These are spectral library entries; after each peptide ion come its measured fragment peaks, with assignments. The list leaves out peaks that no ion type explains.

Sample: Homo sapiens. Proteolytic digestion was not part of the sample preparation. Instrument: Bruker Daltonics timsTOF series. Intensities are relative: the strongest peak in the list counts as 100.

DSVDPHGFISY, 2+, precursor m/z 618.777
269.107 19 y2
284.120 5 b3-H2O
439.205 12 int(PHGF)
455.231 7 int(HGFI)
552.287 28 int(PHGFI)
639.322 22 int(PHGFIS)
651.268 11 b6
708.287 25 b7
723.340 22 y6
802.380 10 y7-H2O
820.388 62 y7
827.361 17 a8
837.346 34 b8-H2O
855.358 100 b8
935.419 39 y8
940.452 17 a9
950.419 10 b9-H2O
968.440 92 b9
1034.491 10 y9
1037.460 25 b10-H2O
1055.473 34 b10
Certainty: almost certain, 99%

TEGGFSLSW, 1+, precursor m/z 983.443
345.149 20 b4
435.219 33 int(FSLS)
464.210 33 a5
474.202 43 b5-H2O
492.227 30 b5
551.238 17 a6
561.223 35 b6-H2O
579.240 68 b6
639.289 27 y5
664.323 31 a7
674.306 100 b7-H2O
692.318 58 b7
751.356 12 a8
753.357 35 y7
761.349 22 b8-H2O
779.346 63 b8
965.431 52 p-H2O
Certainty: almost certain, 99%

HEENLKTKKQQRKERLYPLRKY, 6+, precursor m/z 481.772
267.106 2 b2
378.135 9 b3-H2O
396.147 6 b3
420.240 3 y6^2
510.197 23 b4
593.333 13 b14^3
595.286 11 a5
623.279 19 b5
676.412 25 y5
952.548 3 y7
1889.060 26 y14-NH3
1906.101 57 y14
2034.176 39 y15
2135.235 62 y16
2885.598 100 p
Certainty: almost certain, 99%